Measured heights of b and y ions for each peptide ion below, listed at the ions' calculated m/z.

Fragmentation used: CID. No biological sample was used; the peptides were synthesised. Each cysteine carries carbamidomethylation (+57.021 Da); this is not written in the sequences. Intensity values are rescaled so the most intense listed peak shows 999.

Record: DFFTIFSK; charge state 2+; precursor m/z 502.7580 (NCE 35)
234.145 60 y2+
263.103 350 b2+
371.710 40 y6++
381.213 100 y3+
410.171 110 b3+
445.245 20 y7++
494.297 250 y4+
511.219 30 b4+
595.345 330 y5+
624.303 30 b5+
742.413 999 y6+
771.371 20 b6+
858.403 10 b7+

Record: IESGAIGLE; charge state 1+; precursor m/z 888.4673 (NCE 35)
431.250 100 y4+
458.225 100 b5+
502.287 10 y5+
559.309 30 y6+
571.309 280 b6+
628.330 290 b7+
646.341 130 y7+
741.414 999 b8+
775.383 20 y8+

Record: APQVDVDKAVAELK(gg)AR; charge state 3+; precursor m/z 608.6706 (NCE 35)
175.119 22 y1+
246.156 261 y2+
297.156 109 b3+
301.193 109 y4++
365.714 22 y5++
396.224 174 b4+
401.233 282 y6++
427.224 130 b8++
450.767 152 y7++
462.743 196 b9++
486.285 261 y8++
488.294 739 y3+
511.251 174 b5+
512.277 239 b10++
547.796 348 b11++
550.333 152 y9++
601.378 565 y4+
657.380 304 y11++
668.859 282 b13++
714.894 782 y12++
725.346 152 b7+
730.421 652 y5+
764.428 999 y13++
789.928 456 b14++
801.458 912 y6+
825.446 152 b15++
828.457 869 y14++
853.441 130 b8+
876.984 65 y15++
900.526 109 y7+
924.479 196 b9+
971.563 87 y8+
1023.547 174 b10+
1094.584 65 b11+
1223.627 65 b12+